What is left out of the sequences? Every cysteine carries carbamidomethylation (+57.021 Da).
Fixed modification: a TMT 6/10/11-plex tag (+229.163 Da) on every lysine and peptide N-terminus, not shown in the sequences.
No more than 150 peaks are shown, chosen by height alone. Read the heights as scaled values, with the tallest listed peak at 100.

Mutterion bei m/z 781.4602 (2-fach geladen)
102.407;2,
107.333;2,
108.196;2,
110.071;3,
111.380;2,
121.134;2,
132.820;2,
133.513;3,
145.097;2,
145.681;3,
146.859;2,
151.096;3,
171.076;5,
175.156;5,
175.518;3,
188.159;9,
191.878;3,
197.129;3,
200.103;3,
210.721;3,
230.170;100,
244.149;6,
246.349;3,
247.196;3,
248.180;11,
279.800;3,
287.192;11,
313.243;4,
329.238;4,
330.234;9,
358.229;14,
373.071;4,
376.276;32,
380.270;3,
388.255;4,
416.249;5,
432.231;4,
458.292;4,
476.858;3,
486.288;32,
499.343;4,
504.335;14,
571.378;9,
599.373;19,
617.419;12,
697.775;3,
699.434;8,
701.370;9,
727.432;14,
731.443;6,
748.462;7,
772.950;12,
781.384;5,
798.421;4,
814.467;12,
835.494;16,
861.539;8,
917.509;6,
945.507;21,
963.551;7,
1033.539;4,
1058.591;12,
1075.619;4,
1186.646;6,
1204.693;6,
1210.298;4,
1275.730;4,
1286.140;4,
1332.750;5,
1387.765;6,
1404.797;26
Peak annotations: y1 +K (376.276), y2 +Q (504.335), y3 +L (617.419), y4 +M (748.462), y5 +S (835.494), y6 +Q (963.551), y8 +QL (1204.693), y9 +A (1275.730), b1 +G (287.192), b2 +A (358.229), b3 +Q (486.288), b4 +L (599.373), b5 +Q (727.432), b6 +S (814.467), b7 +M (945.507), b8 +L (1058.591), b9 +Q (1186.646), a2 (330.234), a3 (458.292), a4 (571.378), a5 (699.434), a7 (917.509), precursor-NH3++ (772.950), internal AQ (200.103), tag ion (230.170)
Best match: GAQLQSMLQK
ID confidence: 99%
Chemical formula: C62[13C]8H122N16[15N]2O19S
Monoisotopic mass: 1560.9063 Da
Matched intensity: 65%
Backbone bonds with an ion: 9 of 9
Source protein: Nesprin-2 (Syne2, Q6ZWQ0)
Protein positions: 4816-4825
Species: Mus musculus
Neutral mass: 1560.906 Da

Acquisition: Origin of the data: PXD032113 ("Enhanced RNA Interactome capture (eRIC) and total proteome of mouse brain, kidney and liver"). Derived from Mus musculus. Organ cryosections UV-crosslinked (254 nm) or not, lysed, poly(A) RNPs captured on LNA2.T beads and RNase-eluted; SP3 digestion, TMT10plex labelling, high-pH fractionation; nano-LC C18 on Orbitrap Fusion Lumos, positive DDA. Sample details: strain: C57BL/6J; genotype: wild type. Enzyme used for proteolysis: trypsin. Note that the instrument was Orbitrap Fusion Lumos.